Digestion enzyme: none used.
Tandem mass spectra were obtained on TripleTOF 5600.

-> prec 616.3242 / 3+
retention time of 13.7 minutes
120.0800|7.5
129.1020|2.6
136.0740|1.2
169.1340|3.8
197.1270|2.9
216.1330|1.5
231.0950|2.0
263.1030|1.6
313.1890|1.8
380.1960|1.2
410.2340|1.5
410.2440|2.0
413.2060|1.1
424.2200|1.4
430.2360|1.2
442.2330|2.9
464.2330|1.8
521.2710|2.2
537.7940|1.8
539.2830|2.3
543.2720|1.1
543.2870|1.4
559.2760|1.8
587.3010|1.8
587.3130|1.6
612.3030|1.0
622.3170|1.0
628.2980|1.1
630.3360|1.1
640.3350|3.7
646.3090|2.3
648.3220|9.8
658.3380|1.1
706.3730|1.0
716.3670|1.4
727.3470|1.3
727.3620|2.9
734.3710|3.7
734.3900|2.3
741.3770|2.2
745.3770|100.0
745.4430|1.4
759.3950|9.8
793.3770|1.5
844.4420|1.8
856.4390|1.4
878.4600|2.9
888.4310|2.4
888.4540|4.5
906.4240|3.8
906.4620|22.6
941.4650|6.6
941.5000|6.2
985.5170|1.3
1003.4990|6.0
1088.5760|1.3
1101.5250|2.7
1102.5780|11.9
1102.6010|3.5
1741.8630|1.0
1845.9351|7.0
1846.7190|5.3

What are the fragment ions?
imm. F 120.0800, internal-PV-CO 169.1340, internal-PV 197.1270, internal-SK 216.1330, internal-ET 231.0950, internal-PSK 313.1890, b7++ 380.1960, internal-PPSK 410.2440, b4-NH3+ 413.2060, b4+ 430.2360, internal-PSKE 442.2330, y4+ 464.2330, internal-PPSKE 539.2830, b10-NH3++ 543.2720, internal-PSKET 543.2870, b5+ 559.2760, b6-H2O+ 628.2980, b12-NH3++ 640.3350, b6+ 646.3090, y6+ 648.3220, y7-H2O+ 727.3620, b7-H2O+ 741.3770, y7+ 745.3770, b7+ 759.3950, y8+ 844.4420, a8+ 878.4600, b8-H2O+ 888.4540, b8+ 906.4620, y9+ 941.5000, b9-H2O+ 985.5170, b9+ 1003.4990, y10+ 1088.5760, b10+ 1102.5780, b16+ 1741.8630

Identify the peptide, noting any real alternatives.
TAKEESLFPVPPSKETS (firm)

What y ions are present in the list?
y4, y6, y7, y8, y9 and y10.

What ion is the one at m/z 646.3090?
For m/z 646.3090, the assignment is b6+: the first 6 residues (TAKEES), charge 1+.

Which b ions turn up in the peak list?
b4, b5, b6, b7, b8, b9, b10 and b16.